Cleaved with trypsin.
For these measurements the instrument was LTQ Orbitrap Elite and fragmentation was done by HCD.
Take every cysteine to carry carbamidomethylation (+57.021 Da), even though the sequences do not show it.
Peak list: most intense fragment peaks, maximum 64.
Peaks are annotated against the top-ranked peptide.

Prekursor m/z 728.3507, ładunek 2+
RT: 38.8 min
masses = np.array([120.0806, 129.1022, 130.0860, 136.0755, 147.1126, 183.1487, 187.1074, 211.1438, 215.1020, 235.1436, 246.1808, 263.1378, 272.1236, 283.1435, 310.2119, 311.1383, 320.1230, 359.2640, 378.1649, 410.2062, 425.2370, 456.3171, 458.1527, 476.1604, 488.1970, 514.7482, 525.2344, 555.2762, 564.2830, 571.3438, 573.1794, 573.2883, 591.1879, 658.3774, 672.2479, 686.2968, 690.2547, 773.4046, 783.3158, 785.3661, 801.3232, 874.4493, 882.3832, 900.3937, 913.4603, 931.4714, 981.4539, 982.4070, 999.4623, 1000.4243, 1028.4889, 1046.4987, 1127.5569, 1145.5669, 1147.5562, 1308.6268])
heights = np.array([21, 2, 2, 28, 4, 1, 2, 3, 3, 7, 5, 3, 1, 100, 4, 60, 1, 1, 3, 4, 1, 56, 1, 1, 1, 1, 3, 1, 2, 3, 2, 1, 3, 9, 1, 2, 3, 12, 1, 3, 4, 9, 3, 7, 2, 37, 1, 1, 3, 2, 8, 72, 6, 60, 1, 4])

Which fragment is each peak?
120.08 [imm. F] | 129.10 [y1-H2O] | 130.09 [y1-NH3] | 136.08 [imm. Y] | 147.11 [y1] | 183.15 [PL-CO internal] | 187.11 [VD-CO internal] | 211.14 [PL internal] | 215.10 [VD internal] | 235.14 [YV-CO internal] | 246.18 [y2] | 263.14 [YV internal] | 272.12 [VDG internal] | 283.14 [a2] | 310.21 [PLV internal] | 311.14 [b2] | 359.26 [y3] | 378.16 [YVD internal] | 410.21 [b3] | 425.24 [DPLV internal] | 456.32 [y4] | 514.75 [y10-H2O(2+)] | 525.23 [b4] | 564.28 [y11-H2O(2+)] | 571.34 [y5] | 573.29 [y11(2+)] | 658.38 [y6] | 773.40 [y7] | 874.45 [y8] | 913.46 [y9-H2O] | 931.47 [y9] | 1028.49 [y10-H2O] | 1046.50 [y10] | 1127.56 [y11-H2O] | 1145.57 [y11] | 1308.63 [y12]

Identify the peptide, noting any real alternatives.
FYVDGTDSDPLVK
Match confidence: 99%

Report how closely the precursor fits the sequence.
We calculate m/z 728.3537, so the error is -4.2 ppm.

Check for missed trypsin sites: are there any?
Missed cleavages: none.

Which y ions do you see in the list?
y1, y2, y3, y4, y5, y6, y7, y8, y9, y10, y11 and y12.